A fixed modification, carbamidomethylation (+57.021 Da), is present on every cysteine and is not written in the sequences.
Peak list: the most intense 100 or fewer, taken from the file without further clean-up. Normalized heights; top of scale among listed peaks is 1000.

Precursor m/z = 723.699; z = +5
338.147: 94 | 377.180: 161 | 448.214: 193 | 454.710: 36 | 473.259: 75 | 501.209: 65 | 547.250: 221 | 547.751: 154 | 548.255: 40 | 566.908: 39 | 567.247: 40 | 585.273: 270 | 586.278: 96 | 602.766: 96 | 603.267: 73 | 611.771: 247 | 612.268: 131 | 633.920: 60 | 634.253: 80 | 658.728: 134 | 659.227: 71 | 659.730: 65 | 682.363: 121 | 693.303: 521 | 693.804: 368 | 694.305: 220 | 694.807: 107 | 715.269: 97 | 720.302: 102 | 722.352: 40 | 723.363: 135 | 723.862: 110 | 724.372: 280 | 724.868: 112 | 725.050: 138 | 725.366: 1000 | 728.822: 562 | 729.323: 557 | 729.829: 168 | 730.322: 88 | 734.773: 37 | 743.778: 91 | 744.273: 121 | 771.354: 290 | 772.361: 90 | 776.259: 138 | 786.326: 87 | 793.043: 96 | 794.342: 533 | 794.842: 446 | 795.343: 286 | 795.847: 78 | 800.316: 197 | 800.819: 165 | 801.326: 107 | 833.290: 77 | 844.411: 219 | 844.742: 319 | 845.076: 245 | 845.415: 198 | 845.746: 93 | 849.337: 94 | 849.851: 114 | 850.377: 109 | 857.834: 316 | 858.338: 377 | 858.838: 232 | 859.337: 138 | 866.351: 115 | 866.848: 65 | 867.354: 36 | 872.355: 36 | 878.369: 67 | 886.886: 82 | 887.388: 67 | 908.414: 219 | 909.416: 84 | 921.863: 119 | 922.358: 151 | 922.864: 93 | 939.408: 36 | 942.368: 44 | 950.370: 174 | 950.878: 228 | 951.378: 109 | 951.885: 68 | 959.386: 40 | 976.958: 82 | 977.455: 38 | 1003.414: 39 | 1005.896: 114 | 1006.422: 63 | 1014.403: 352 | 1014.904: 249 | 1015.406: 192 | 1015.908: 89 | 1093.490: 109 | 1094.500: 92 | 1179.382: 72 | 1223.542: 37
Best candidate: HAEYCDGCGEHIGLDQGQMAYEGQHWHASDR [0.99]
Mods: only the fixed ones
Monoisotopic mass: 3613.4582 Da
From protein: Prickle planar cell polarity protein 3 (PRICKLE3, O43900)
Protein positions: 307-337
Labelled peaks: 338.147 = b3, 377.180 = y3, 448.214 = y4, 454.710 = y7++, 501.209 = b4, 547.250 = y9++, 547.751 = y9++ M+1, 548.255 = y9++ M+2, 585.273 = y5, 586.278 = y5 M+1, 602.766 = y10-H2O++, 603.267 = y10-H2O++ M+1, 611.771 = y10++, 612.268 = y10++ M+1, 633.920 = b17+++, 634.253 = b17+++ M+1, 658.728 = b11++, 659.227 = b11++ M+1, 659.730 = b11++ M+2, 693.303 = y11++, 693.804 = y11++ M+1, 694.305 = y11++ M+2, 694.807 = y11++ M+3, 715.269 = b12++, 720.302 = parent-NH3^5, 728.822 = y12++, 729.323 = y12++ M+1, 729.829 = y12++ M+2, 734.773 = b13-H2O++, 743.778 = b13++, 771.354 = y6, 772.361 = y6 M+1, 776.259 = b6, 794.342 = y13++, 794.842 = y13++ M+1, 795.343 = y13++ M+2, 795.847 = y13++ M+3, 800.316 = b14++, 800.819 = b14++ M+1, 801.326 = b14++ M+2, 833.290 = b7, 849.851 = y14-NH3++, 857.834 = b15++, 858.338 = b15++ M+1, 858.838 = b15++ M+2, 859.337 = b15++ M+3, 878.369 = y15-NH3++, 886.886 = y15++, 887.388 = y15++ M+1, 908.414 = y7, 909.416 = y7 M+1, 921.863 = b16++, 922.358 = b16++ M+1, 922.864 = b16++ M+2, 950.370 = b17++, 950.878 = b17++ M+1, 951.378 = b17++ M+2, 951.885 = b17++ M+3, 1005.896 = b18-NH3++, 1014.403 = b18++, 1014.904 = b18++ M+1, 1015.406 = b18++ M+2, 1015.908 = b18++ M+3, 1093.490 = y9, 1094.500 = y9 M+1, 1179.382 = b10

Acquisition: This sample is of Homo sapiens origin. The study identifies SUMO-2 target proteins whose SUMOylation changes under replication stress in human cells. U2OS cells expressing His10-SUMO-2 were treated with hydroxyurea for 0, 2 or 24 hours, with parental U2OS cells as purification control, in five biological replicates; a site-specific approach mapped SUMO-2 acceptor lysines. Recorded for this sample: strain: U2OS; treatment: hydroxyurea; time: 24 h; extract: His10-SUMO-2 conjugate purification (denaturing). Protease for the digest: trypsin. The data were collected using HCD fragmentation.